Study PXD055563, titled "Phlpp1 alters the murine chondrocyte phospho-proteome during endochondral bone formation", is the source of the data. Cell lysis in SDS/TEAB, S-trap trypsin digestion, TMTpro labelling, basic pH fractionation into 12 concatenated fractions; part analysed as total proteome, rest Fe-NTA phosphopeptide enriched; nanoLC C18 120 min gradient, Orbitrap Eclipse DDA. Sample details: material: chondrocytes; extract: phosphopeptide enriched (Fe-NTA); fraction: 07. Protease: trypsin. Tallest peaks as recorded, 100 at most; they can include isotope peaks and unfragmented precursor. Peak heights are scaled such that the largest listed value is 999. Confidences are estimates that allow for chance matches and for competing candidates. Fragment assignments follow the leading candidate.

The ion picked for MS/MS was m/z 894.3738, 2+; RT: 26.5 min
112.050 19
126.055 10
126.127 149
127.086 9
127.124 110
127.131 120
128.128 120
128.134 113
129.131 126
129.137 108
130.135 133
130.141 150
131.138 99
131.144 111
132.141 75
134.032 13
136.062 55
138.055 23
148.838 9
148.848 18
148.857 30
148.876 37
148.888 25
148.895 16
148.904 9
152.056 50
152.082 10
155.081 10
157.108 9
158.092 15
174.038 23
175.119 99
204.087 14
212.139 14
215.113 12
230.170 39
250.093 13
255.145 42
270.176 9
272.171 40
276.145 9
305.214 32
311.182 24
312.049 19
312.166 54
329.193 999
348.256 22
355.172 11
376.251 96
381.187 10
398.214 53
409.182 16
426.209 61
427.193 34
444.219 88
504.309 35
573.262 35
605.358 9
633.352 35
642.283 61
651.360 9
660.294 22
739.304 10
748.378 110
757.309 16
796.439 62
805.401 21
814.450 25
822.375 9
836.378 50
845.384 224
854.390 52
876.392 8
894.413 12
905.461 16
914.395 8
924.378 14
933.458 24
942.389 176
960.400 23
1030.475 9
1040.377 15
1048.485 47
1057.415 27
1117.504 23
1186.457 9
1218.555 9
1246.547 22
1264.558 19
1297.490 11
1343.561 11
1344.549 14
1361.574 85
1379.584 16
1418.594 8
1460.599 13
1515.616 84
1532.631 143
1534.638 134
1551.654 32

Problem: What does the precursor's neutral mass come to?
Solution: 1786.733 Da, where the mass equals 2 times (m/z − 1.00728).

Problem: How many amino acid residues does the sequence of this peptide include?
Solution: 13 residues in total.

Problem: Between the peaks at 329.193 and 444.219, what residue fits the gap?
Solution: The residue mass of aspartate (D) is 115.027, which matches the gap of 115.026.

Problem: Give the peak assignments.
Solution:
* 175.119 = y1 +R
* 272.171 = y2 +P
* 329.193 = y3 +G
* 444.219 = y4 +D
* 573.262 = y5 +E
* 376.251 = b1 +(+304.21)-A
* 504.309 = b2 +Q
* 633.352 = b3 +E
* 748.378 = b4 +D
* 805.401 = b5 +G
* 933.458 = b6 +Q
* 1048.485 = b7 +D
* 157.108 = y1-H2O
* 158.092 = y1-NH3
* 255.145 = y2-NH3
* 311.182 = y3-H2O
* 312.166 = y3-NH3
* 426.209 = y4-H2O
* 427.193 = y4-NH3
* 642.283 = y6-H3PO4
* 757.309 = y7-H3PO4
* 942.389 = y9-H3PO4
* 1057.415 = y10-H3PO4
* 1186.457 = y11-H3PO4
* 1030.475 = b7-H2O
* 1117.504 = b8-H3PO4
* 1246.547 = b9-H3PO4
* 1361.574 = b10-H3PO4
* 1418.594 = b11-H3PO4
* 348.256 = a1
* 605.358 = a3
* 905.461 = a6
* 845.384 = precursor-H3PO4(2+)
* 127.086 = internal GP-CO
* 155.081 = internal GP
* 305.214 = intact tag
* 126.127 = reporter
* 127.124 = reporter
* 127.131 = reporter
* 128.128 = reporter
* 128.134 = reporter
* 129.131 = reporter
* 129.137 = reporter
* 130.135 = reporter
* 130.141 = reporter
* 131.138 = reporter
* 131.144 = reporter
* 132.141 = reporter

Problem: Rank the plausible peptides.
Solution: (+304.21)-AQEDGQDS(+79.97)EDGPR
ID confidence: 99%

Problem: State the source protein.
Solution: Hepatoma-derived growth factor-related protein 2 (Hdgfl2, Q3UMU9), residues 613 to 625.

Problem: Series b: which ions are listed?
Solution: b1, b2, b3, b4, b5, b6 and b7.